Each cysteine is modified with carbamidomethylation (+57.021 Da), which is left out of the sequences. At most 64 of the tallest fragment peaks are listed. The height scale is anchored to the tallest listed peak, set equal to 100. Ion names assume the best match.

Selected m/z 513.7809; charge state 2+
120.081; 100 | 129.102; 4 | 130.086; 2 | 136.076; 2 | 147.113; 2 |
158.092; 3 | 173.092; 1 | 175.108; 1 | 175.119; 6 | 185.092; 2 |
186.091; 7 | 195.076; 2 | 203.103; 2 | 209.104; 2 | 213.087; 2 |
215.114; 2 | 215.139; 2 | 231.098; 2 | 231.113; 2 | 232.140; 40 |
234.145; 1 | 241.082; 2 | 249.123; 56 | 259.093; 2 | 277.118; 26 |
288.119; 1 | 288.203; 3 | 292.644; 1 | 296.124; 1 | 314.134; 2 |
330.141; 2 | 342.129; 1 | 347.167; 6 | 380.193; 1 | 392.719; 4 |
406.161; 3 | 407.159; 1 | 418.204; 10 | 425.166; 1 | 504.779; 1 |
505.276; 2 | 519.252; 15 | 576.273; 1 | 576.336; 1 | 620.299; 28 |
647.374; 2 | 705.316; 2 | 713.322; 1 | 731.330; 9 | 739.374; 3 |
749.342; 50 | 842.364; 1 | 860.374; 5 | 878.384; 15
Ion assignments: y1 +K = 147.11, y2 +S = 234.15, y6 = 576.34, y7 +A = 647.37, y8++ +H = 392.72, b3 +EIH = 380.19, y1-H2O = 129.10, y1-NH3 = 130.09, a2 = 215.14, precursor-H2O++ = 504.78
ID: EIHALASASK
Probability: 55%
Runners-up: anything else, probability 45%

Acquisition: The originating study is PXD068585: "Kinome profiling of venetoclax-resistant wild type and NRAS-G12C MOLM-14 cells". Sampled organism(s): Homo sapiens. Conditions of this sample: strain: MOLM-14; material: cells; genotype: NRAS G12C; extract: multiplexed kinase inhibitor bead enrichment. The enzyme used for digestion was trypsin. Mass spectrometer: Q Exactive HF. Fragmentation method: HCD.